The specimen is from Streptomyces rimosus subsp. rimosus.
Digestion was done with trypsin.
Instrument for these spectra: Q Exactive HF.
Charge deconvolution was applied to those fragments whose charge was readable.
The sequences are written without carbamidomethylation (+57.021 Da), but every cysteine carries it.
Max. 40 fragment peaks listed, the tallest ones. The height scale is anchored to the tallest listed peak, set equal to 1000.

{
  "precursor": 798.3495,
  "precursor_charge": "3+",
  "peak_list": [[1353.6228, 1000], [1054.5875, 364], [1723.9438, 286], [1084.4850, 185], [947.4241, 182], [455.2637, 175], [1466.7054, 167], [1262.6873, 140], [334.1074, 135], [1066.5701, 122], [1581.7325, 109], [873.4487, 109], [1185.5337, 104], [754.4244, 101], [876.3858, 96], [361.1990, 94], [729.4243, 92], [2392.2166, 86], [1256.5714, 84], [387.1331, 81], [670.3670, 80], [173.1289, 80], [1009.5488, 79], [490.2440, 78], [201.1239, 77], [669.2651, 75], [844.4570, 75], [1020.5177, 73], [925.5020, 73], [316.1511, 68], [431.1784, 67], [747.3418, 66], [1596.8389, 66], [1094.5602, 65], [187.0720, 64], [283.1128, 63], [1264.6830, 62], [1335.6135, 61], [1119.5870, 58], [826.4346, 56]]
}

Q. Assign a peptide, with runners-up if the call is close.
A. GEM(ox)YDTVDIPATHAEAADEWR (99%)

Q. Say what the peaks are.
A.
* 173.1289 = internal-TV-CO
* 187.0720 = b2
* 201.1239 = internal-TV
* 316.1511 = internal-DTV
* 334.1074 = b3
* 361.1990 = y2
* 431.1784 = internal-DTVD
* 490.2440 = y3
* 747.3418 = y6
* 876.3858 = y7
* 947.4241 = y8
* 1084.4850 = y9
* 1185.5337 = y10
* 1256.5714 = y11
* 1335.6135 = y12-H2O
* 1353.6228 = y12
* 1466.7054 = y13
* 1581.7325 = y14

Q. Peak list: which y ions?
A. y2, y3, y6, y7, y8, y9, y10, y11, y12, y13 and y14.

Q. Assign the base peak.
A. The ion at m/z 1353.6228 is y12, corresponding to the last 12 residues (PATHAEAADEWR), charge 1+.